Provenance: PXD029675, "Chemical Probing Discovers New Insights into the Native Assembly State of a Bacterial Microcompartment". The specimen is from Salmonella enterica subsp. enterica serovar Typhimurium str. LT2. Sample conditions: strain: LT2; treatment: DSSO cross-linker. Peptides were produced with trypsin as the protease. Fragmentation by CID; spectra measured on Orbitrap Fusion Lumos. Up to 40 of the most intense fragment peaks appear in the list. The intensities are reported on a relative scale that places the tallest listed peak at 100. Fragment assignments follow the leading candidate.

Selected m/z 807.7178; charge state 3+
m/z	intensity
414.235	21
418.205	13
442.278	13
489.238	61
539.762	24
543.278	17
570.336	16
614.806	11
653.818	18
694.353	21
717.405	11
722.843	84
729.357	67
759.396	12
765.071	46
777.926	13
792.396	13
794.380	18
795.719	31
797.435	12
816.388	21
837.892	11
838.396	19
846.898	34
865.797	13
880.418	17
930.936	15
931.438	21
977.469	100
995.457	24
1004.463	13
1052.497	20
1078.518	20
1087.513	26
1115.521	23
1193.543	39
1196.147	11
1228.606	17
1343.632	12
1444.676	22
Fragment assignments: 418.205: y3; 694.353: y5; 880.418: y7; 977.469: y8; 489.238: y8²⁺; 1078.518: y9; 539.762: y9²⁺; 1193.543: y10; 653.818: y11²⁺; 846.898: y15²⁺; 1004.463: y17²⁺; 414.235: b4; 543.278: b5; 729.357: b6; 816.388: b7; 1115.521: b10; 1228.606: b11; 1343.632: b12; 1444.676: b13; 794.380: y14-H2O²⁺; 837.892: y15-H2O²⁺; 930.936: y16-H2O²⁺; 995.457: y17-H2O²⁺; 1052.497: y18-NH3²⁺; 1087.513: y19-H2O²⁺; 838.396: y15-H2O²⁺+i; 931.438: y16-H2O²⁺+i
Proposed sequence: TQAIEWSPMAIDTPGEYLENR [0.99]
Mods: none
Error: -0.1 ppm
Share of listed intensity explained: 71%
Bond coverage: 11 of 20
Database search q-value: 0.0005
Observed mass: 2420.132 Da
Residues whose order the peaks leave open: T1-I4, P8-A10, G15-E16, Y17-L18, E19-R21